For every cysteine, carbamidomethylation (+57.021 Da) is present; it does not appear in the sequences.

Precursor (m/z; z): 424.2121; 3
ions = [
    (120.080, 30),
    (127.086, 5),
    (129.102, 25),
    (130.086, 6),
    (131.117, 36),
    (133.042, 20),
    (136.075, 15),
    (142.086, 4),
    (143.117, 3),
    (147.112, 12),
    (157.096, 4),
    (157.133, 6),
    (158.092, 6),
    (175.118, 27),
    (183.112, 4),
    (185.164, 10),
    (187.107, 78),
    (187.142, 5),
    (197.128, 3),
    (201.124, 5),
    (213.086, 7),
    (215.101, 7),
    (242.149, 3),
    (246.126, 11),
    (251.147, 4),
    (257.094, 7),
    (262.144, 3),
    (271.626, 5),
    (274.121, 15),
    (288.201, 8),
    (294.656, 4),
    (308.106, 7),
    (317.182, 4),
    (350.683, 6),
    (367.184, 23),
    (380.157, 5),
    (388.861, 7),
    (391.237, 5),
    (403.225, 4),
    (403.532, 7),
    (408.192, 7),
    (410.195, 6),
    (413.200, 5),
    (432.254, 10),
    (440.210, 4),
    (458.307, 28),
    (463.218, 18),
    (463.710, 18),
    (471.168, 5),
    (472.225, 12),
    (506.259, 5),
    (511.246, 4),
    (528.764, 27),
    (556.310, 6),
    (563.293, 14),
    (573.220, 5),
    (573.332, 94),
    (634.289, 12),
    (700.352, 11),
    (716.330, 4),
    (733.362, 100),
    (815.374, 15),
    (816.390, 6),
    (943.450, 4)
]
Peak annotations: y1 (175.118); y4 (432.254); y5 (563.293); y6 (700.352); y6^2+ (350.683); y7 (815.374); y7^2+ (408.192); y8^2+ (472.225); y9^2+ (528.764); b2 (215.101); y1-NH3 (158.092); y8-H2O^2+ (463.218); y8-NH3^2+ (463.710); a2 (187.107)
Best candidate: DVIQDHMASVR (confidence 99%)
Share of listed intensity explained: 29%
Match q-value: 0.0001
Organism: Caenorhabditis elegans
Stretches of unproven order: D1-V2, A8-V10

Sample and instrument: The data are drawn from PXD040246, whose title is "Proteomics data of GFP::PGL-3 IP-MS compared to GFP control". The specimen is from Caenorhabditis elegans. Sample details: material: embryos; treatment: heat stress (26 °C); extract: GFP-Trap immunoprecipitation. The protein sample was treated with trypsin for digestion. The measurements used Orbitrap Exploris 480 as the mass spectrometer and HCD for fragmentation.